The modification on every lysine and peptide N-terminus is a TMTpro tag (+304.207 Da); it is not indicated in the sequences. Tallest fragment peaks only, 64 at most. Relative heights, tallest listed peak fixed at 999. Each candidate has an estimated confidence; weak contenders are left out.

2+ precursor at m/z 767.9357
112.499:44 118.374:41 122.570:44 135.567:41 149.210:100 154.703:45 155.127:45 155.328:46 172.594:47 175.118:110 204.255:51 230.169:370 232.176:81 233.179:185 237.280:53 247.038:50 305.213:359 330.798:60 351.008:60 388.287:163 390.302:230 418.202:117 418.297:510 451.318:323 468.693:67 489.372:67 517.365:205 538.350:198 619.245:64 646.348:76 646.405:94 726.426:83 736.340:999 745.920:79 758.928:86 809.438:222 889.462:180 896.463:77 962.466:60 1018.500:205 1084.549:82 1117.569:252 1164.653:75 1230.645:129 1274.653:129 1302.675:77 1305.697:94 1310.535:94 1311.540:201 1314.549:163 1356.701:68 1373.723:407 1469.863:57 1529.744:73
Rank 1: IVEM[Dioxidation]STSK
Estimated confidence: good
Modifications: dioxidation on M4
Elemental formula: C53[13C]14H117N11[15N]4O22S
Calculated monoisotopic mass: 1533.8569 Da
Cleavages seen: 7 of 7
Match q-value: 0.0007
Precursor neutral mass: 1533.857 Da
Order not shown by the fragments: none
Fragment assignments: 305.213 = cleaved tag | 390.302 = a1 | 418.297 = b1 | 451.318 = y1 | 489.372 = a2 | 517.365 = b2 | 538.350 = y2 | 646.405 = b3 | 726.426 = y4 | 758.928 = precursor-18^2+ | 809.438 = b4 | 889.462 = y5 | 896.463 = b5 | 1018.500 = y6 | 1084.549 = b7 | 1117.569 = y7

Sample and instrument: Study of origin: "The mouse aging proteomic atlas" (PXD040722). Sample species: Mus musculus. Sample conditions: strain: C57BL/6J; genotype: wild type; mixed in run: ages 6, 15, 24 and 30 months. Digested with trypsin. Mass spectrometer: Orbitrap Fusion Lumos.